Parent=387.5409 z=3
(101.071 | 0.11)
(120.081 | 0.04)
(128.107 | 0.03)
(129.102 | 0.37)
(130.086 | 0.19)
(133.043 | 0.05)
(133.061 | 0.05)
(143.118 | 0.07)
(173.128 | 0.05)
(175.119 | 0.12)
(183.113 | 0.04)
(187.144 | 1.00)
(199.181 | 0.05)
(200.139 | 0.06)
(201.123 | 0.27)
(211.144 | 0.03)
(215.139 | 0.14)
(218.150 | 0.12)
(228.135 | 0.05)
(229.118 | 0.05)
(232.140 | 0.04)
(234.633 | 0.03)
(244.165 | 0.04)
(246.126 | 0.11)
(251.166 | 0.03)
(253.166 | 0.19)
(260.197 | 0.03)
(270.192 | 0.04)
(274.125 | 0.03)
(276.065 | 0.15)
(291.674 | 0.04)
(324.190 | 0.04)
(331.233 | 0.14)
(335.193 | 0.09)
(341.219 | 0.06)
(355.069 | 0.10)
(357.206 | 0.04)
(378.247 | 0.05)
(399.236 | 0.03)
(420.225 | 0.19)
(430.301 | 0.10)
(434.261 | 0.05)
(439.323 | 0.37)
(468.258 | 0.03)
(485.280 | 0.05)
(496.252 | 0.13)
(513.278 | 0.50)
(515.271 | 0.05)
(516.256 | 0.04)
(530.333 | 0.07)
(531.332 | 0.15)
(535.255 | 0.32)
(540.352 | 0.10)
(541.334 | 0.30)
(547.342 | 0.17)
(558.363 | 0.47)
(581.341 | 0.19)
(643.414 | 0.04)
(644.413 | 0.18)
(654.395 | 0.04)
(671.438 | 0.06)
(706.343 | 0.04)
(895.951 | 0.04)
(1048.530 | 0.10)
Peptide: LRENLDC(cam)IK
P(correct): 0.99
Formula: C48H85N15O16S; Intensity explained: 26%; Cleavages seen: 6 of 8; Protein: Aconitate hydratase, mitochondrial (mAcon2, Q8T4D6); Location: 46-54; Neutral mass: 1159.601 Da; Order not fixed by the main ion series: L1-R2, I8-K9
Annotation: 129.102 = y_1-H2O+, 130.086 = y_1-NH3+, 133.043 = imm C(cam), 253.166 = b_2-NH3+, 260.197 = y_2+, 270.192 = b_2+, 399.236 = b_3+, 420.225 = y_3+, 485.280 = a_4+, 496.252 = b_4-NH3+, 513.278 = b_4+, 535.255 = y_4+

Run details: Origin (species): Drosophila melanogaster. Sperm in LDS buffer with reducing agent, 1D SDS-PAGE, in-gel trypsin digestion; nano C18 EASY-spray column, 120 min acetonitrile gradient; Q Exactive, data-dependent Top 20 MS/MS. The protein sample was treated with trypsin for digestion. Instrument used: Q Exactive.